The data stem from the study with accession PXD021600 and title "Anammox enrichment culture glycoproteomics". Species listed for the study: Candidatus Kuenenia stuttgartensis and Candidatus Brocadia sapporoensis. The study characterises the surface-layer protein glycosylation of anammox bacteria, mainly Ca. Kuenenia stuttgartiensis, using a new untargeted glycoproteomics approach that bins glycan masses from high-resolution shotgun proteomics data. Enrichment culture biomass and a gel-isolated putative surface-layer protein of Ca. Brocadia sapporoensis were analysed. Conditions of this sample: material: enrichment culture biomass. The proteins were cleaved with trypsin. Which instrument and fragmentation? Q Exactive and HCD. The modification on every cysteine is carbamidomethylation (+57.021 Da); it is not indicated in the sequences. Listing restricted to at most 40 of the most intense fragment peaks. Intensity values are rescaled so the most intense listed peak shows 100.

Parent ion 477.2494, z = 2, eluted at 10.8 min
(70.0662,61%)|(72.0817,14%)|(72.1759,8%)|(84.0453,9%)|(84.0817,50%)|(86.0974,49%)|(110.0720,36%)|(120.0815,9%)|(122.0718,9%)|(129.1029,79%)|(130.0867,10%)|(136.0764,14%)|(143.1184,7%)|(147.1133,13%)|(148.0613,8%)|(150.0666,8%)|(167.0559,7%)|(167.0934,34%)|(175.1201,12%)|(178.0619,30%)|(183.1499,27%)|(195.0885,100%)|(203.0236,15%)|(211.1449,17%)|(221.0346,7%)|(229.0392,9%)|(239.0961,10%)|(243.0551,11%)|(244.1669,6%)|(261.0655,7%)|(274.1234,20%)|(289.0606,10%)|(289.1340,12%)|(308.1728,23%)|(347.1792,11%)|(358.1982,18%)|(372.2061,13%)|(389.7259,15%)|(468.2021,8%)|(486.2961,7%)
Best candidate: GHLCKPIE
Reliability: 0.98
Elemental formula: C41H68N12O12S
Calculated monoisotopic mass: 952.4800 Da
Error: +4.4 ppm
Matched intensity: 60%
Bond coverage: 6 of 7
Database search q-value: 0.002
Termini: one end was not made by the enzyme
Residues the ladder does not order: G1-H2
Peak annotations: imm(P) 70.07; imm(E-18) 84.05; imm(K-17) 84.08; imm(L/I) 86.10; imm(H) 110.07; y1 148.06; a2 167.09; internal PI-28 183.15; b2 195.09; internal PI 211.14; internal LC 274.12; internal CK 289.13; b3 308.17; b6^2 347.18; y3 358.20; b4 468.20; y4 486.30